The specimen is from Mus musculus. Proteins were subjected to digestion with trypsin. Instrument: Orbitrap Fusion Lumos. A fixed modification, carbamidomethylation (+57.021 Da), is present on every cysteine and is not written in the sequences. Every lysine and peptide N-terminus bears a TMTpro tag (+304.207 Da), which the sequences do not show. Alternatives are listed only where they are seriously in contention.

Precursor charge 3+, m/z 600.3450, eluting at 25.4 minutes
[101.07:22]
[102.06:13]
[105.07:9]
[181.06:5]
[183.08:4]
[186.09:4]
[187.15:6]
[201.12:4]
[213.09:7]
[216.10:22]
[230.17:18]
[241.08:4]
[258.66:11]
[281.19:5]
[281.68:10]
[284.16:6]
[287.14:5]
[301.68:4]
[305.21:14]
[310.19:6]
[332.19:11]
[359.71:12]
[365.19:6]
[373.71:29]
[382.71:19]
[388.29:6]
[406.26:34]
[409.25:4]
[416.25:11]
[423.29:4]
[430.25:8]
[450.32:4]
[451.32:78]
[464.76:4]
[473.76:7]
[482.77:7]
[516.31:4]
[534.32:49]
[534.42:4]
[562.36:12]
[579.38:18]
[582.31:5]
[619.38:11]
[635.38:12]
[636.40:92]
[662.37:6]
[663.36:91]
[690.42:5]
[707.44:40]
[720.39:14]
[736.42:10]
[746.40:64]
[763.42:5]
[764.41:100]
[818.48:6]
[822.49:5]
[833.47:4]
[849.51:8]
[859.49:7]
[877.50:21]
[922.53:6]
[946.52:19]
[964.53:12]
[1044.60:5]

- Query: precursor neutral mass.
  (m/z − 1.00728) × 3 = 1798.013 Da.

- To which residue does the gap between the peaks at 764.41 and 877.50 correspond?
  Gap: 113.09 | Match: leucine or isoleucine (L/I) | Residue mass: 113.08

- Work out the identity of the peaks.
  451.32 y1+
579.38 y2+
636.40 y3+
707.44 y4+
922.53 y6+
406.26 b1+
534.32 b2+
663.36 b3+
764.41 b4+
877.50 b5+
964.53 b6+
562.36 y2-NH3+
281.68 y2-NH3++
619.38 y3-NH3+
310.19 y3-NH3++
516.31 b2-H2O+
746.40 b4-H2O+
859.49 b5-H2O+
946.52 b6-H2O+
736.42 a4+
849.51 a5+
186.09 GQ internal
201.12 LS internal
216.10 SQ internal
287.14 SQA internal
101.07 imm. Q
102.06 imm. E
305.21 cleaved tag

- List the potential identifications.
  1) TQETLSQAGQK	0.99

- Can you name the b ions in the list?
  b1, b2, b3, b4, b5 and b6.